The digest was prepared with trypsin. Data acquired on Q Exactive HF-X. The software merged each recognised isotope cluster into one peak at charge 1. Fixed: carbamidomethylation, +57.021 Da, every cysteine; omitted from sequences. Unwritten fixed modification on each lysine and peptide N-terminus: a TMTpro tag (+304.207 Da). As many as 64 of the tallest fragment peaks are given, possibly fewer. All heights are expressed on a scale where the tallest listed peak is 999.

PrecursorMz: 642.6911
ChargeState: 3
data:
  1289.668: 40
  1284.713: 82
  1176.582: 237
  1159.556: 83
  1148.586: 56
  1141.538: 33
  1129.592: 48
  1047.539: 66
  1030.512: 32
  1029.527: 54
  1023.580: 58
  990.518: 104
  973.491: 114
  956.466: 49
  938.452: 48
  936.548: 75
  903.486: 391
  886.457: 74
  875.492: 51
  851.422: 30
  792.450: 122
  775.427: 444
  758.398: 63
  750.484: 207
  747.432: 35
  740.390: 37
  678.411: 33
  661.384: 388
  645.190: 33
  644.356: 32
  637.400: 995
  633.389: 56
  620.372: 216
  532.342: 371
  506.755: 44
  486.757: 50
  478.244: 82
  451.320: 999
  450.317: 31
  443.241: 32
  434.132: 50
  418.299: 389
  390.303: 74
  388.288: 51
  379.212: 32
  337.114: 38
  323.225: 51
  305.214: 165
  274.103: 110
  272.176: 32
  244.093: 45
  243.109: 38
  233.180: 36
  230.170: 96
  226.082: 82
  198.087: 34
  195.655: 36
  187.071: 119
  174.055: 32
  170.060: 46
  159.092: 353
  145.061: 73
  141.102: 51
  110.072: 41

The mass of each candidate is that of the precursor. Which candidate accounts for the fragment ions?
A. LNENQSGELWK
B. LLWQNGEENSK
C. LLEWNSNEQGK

Choose A, LNENQSGELWK.

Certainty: 99%
Assigned peaks:
451.320 y1
637.400 y2
775.427 b4
903.486 b5
418.299 b1
661.384 b3
532.342 b2
159.092 Imm-W
1176.582 b8
620.372 y2-NH3
750.484 y3
305.214 whole tag
187.071 int GE
973.491 b6-NH3
274.103 int SGE
990.518 b6
1159.556 b8-NH3
226.082 int NE-H2O
936.548 y5
390.303 a1
886.457 b5-NH3
145.061 int SG
1047.539 b7
758.398 b4-NH3
1023.580 y6
1148.586 a8
633.389 a3
1029.527 b7-H2O
875.492 a5
244.093 int NE
1289.668 b9
243.109 int NQ
747.432 a4
644.356 b3-NH3
1030.512 b7-NH3